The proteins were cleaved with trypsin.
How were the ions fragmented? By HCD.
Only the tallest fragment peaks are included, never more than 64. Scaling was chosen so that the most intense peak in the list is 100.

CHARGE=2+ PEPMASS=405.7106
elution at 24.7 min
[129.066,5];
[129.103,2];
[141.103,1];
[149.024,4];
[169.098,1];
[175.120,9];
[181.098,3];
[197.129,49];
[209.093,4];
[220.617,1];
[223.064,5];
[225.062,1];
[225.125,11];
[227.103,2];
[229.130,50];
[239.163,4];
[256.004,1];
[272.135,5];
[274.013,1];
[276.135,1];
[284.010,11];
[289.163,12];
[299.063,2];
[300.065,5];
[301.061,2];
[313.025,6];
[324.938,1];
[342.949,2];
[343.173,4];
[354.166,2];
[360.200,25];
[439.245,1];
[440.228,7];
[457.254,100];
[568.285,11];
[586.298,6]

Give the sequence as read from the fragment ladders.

Charge 2+ and m/z 405.7106 put the neutral mass of the precursor at 809.407 Da.

y fragments, read from the C-terminus, starting with one water and one proton (19.018):
y1 175.120: +156.102 = R
y2 289.163: +114.043 = N
y3 360.200: +71.037 = A
y4 457.254: +97.054 = P
y5 586.298: +129.044 = E
From: last y ion; to: whole peptide (MH+); difference: 224.12 = unidentified residues

b ions: N-terminus first, starting mass one proton (1.007):
b 225.125: +224.118 = unidentified residues
b 354.166: +129.041 = E

These steps get as far as <gap 224.118>EPANR, leaving the gaps open.

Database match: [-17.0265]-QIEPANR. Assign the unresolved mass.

- [-17.0265]-QI: calculated 224.116, observed 224.118
Total: 809.403 Da calculated, 809.407 Da from the precursor.

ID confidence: 99%
Fragment ions: 175.120 = y1 +R; 289.163 = y2 +N; 360.200 = y3 +A; 457.254 = y4 +P; 229.130 = y4 2+; 586.298 = y5 +E; 225.125 = b2 +[-17.0265]-QI; 354.166 = b3 +E; 272.135 = y2-NH3; 343.173 = y3-NH3; 439.245 = y4-H2O; 440.228 = y4-NH3; 220.617 = y4-NH3 2+; 568.285 = y5-H2O; 197.129 = a2; 141.103 = internal PA-CO; 169.098 = internal PA; 209.093 = internal EP-H2O; 227.103 = internal EP